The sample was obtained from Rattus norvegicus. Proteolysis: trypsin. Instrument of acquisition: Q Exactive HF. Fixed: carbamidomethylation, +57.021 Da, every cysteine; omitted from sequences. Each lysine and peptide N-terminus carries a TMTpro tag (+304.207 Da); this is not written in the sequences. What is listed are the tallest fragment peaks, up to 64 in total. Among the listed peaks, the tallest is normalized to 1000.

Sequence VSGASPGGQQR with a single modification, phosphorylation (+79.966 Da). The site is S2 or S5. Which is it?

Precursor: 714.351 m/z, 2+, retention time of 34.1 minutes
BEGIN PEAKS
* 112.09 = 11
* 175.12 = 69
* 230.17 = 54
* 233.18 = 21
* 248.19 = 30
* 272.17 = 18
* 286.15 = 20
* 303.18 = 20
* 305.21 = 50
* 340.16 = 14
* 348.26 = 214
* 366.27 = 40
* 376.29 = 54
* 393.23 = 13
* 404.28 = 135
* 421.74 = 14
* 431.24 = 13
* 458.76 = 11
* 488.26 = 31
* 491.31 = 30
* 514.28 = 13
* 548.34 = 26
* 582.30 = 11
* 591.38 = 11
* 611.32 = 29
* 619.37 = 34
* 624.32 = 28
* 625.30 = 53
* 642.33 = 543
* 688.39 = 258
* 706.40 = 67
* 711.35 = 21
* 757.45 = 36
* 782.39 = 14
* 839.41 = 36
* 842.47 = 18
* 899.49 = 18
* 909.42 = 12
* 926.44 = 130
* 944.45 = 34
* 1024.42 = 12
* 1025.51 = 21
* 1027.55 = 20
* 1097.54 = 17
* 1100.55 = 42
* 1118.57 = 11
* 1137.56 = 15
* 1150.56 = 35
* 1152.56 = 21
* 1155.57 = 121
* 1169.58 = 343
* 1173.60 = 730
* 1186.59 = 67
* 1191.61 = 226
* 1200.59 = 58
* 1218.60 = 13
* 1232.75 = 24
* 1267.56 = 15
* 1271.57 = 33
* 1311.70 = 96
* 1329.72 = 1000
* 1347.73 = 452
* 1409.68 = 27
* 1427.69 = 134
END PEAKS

Result: site S5, VSGAS[+79.9663]PGGQQR. Ion(s) b2 at 491.31, b3 at 548.34 and b4 at 619.37: match for S5, no match for S2.

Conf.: almost certain, 99%
What each peak is: 175.12 y1, 303.18 y2, 431.24 y3, 488.26 y4, 642.33 y6, 1024.42 y10, 404.28 b1, 491.31 b2, 548.34 b3, 619.37 b4, 286.15 y2-NH3, 625.30 y6-NH3, 711.35 y7-H3PO4, 782.39 y8-H3PO4, 839.41 y9-H3PO4, 926.44 y10-H3PO4, 688.39 b5-H3PO4, 842.47 b7-H3PO4, 899.49 b8-H3PO4, 1027.55 b9-H3PO4, 376.29 a1, 591.38 a4, 1427.69 p, 340.16 int. PGGQ, 112.09 immonium R-NH3, 305.21 whole tag